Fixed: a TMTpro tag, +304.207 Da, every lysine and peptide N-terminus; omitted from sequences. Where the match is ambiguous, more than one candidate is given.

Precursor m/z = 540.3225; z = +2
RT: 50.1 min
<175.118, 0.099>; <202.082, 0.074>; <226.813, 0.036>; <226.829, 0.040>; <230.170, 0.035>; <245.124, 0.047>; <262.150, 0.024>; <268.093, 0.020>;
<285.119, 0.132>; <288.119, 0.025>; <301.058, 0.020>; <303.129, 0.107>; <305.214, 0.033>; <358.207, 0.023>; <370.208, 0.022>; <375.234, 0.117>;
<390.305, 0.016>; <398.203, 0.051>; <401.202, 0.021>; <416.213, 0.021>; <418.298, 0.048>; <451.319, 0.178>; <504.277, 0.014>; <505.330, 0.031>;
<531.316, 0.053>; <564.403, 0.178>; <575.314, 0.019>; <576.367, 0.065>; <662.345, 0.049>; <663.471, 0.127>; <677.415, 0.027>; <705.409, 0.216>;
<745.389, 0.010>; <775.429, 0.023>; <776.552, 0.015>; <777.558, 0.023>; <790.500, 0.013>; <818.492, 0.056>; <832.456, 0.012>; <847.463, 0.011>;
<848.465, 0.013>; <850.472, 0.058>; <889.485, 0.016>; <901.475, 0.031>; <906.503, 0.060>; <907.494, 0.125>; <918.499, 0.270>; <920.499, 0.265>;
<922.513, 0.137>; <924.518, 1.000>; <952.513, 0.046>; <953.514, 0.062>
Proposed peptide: LSAELSR (99%)
PTMs: only the fixed ones
Chemical formula: C40[13C]7H83N11[15N]2O15
Error: -0.2 ppm
Intensity explained: 24%
Bond coverage: 6 of 6
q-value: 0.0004
Neutral mass: 1078.630 Da
Order taken from the database: none
Peak identities: y1 175.118; y2 262.150; y3 375.234; y4 504.277; y5 575.314; y6 662.345; b1 418.298; b2 505.330; b3 576.367; b4 705.409; b5 818.492; y2-17 245.124; y3-17 358.207; a1 390.305; a4 677.415; a5 790.500; precursor-18^2+ 531.316; SAE internal 288.119; SAEL internal 401.202; tag ion 305.214

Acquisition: Enzyme used for proteolysis: trypsin. Spectra were acquired on Orbitrap Fusion Lumos.